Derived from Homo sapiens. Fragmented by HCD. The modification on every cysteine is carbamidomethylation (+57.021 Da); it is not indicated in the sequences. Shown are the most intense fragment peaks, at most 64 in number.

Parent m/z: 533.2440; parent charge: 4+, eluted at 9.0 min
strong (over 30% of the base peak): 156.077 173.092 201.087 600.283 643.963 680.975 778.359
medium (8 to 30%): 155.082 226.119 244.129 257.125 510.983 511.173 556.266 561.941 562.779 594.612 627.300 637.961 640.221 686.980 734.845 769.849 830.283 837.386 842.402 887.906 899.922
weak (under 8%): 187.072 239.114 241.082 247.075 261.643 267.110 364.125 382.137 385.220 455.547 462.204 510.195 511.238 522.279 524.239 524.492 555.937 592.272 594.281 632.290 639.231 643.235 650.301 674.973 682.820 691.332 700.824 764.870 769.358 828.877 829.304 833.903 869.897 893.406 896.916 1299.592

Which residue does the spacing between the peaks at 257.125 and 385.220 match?
The difference is 128.095, which corresponds to lysine (K), residue mass 128.095.

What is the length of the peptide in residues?
The peptide is 18 residues long.

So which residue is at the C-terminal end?
It is histidine (H).

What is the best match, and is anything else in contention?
{"AEMDKSSQETQ(+0.98)RSEHKTH": "99%"}

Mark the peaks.
y1 (156.08), y2 (257.13), y3 (385.22), y4 (522.28), y4 2+ (261.64), y9 2+ (562.78), y10 2+ (627.30), y11 2+ (691.33), y12 2+ (734.85), y13 2+ (778.36), y14 2+ (842.40), y14 3+ (561.94), y15 2+ (899.92), y15 3+ (600.28), y16 3+ (643.96), y17 3+ (686.98), b2 (201.09), y2-H2O (239.11), y11-NH3 2+ (682.82), y13-H2O 2+ (769.36), y13-NH3 2+ (769.85), a2 (173.09), internal DK (244.13), internal MD (247.08), internal EH (267.11), internal MDKS (462.20)

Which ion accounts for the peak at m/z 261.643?
Identity of m/z 261.643: y4 2+ - the last 4 residues (HKTH), charge 2+.